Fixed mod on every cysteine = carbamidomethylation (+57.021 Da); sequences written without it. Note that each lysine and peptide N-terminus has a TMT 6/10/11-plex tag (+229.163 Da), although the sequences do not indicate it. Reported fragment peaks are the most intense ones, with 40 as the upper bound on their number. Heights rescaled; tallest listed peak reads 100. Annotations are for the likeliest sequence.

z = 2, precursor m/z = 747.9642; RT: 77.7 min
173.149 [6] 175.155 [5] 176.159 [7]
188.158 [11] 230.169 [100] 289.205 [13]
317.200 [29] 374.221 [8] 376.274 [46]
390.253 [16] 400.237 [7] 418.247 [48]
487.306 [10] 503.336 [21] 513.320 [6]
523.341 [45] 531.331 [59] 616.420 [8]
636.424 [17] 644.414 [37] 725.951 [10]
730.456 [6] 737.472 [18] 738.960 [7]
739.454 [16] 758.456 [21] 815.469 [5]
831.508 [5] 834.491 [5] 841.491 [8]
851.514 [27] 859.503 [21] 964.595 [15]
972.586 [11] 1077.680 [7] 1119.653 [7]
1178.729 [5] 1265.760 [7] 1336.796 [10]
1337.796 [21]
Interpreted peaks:
y1: 376.274
y2: 523.341
y3: 636.424
y4: 737.472
y5: 851.514
y6: 964.595
y7: 1077.680
y8: 1178.729
b1: 317.200
b2: 418.247
b3: 531.331
b4: 644.414
b5: 758.456
b6: 859.503
b7: 972.586
b8: 1119.653
y5-NH3: 834.491
b2-H2O: 400.237
b3-H2O: 513.320
b6-H2O: 841.491
a1: 289.205
a2: 390.253
a3: 503.336
a4: 616.420
a5: 730.456
a6: 831.508
prec-H2O^2: 738.960
prec-NH3^2: 739.454
cleaved tag: 230.169
Sequence: STLINTLFK, confident, 99%
Precursor error: -5.7 ppm
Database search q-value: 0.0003
Protein: Septin-9 (Septin9, Q80UG5)
Position in protein: 310-318
Taxon: Mus musculus
Precursor neutral mass: 1493.914 Da

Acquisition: Organism of origin: Mus musculus. Sample details: material: CD4+ T cell blasts; extract: streptavidin affinity purification; mixed: p110δ-AviTag vs control pull-down, unstimulated vs TCR-stimulated. Digestion enzyme: trypsin. Acquisition: HCD on Q Exactive Plus.